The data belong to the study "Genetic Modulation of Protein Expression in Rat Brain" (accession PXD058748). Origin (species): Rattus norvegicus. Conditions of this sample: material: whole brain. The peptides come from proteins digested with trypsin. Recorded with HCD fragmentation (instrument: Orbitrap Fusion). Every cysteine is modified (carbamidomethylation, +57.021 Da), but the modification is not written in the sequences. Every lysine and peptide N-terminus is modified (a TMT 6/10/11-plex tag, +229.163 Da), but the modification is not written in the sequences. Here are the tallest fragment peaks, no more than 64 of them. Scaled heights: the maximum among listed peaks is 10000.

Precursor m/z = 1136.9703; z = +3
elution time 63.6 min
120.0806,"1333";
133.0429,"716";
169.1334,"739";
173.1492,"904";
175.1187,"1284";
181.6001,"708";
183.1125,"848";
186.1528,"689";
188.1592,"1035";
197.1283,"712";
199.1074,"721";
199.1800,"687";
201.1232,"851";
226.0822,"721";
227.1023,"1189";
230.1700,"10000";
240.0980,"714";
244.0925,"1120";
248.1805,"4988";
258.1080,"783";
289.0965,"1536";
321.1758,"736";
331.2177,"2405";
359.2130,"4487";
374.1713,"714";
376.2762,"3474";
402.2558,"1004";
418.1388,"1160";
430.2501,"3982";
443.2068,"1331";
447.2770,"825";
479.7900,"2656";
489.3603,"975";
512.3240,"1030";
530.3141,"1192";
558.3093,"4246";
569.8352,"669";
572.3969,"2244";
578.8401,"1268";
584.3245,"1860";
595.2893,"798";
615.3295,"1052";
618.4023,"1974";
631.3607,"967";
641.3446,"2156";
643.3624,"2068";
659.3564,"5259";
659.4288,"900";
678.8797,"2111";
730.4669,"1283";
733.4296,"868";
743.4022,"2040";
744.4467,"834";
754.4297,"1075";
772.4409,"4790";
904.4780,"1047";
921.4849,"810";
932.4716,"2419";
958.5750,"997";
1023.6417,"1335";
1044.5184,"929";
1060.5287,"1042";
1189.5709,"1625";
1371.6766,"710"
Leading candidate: EAQTLCQELSLLIGEQYLKDELK
Assignment confidence: high
Modifications: only the fixed ones
Molecular formula: C143[13C]12H257N32[15N]3O47S
Calculated mass: 3407.8830 Da
Explained intensity: 59%
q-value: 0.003
From protein: Microtubule-actin cross-linking factor 1 (Macf1, D3ZHV2)
Residues: 2680-2702
Taxon: Rattus norvegicus
Measured neutral mass: 3407.889 Da
Peak labels: 376.2762 = y1; 489.3603 = y2; 618.4023 = y3; 733.4296 = y4; 359.2130 = b1; 430.2501 = b2; 558.3093 = b3; 659.3564 = b4; 772.4409 = b5; 932.4716 = b6; 1060.5287 = b7; 1189.5709 = b8; 641.3446 = b4-18; 754.4297 = b5-18; 1371.6766 = b10-18; 331.2177 = a1; 402.2558 = a2; 530.3141 = a3; 631.3607 = a4; 744.4467 = a5; 904.4780 = a6; 183.1125 = int. LS-18; 201.1232 = int. LS; 240.0980 = int. QE-18; 258.1080 = int. QE; 289.0965 = int. CQ; 418.1388 = int. CQE; 133.0429 = Imm-C(cam); 230.1700 = tag ion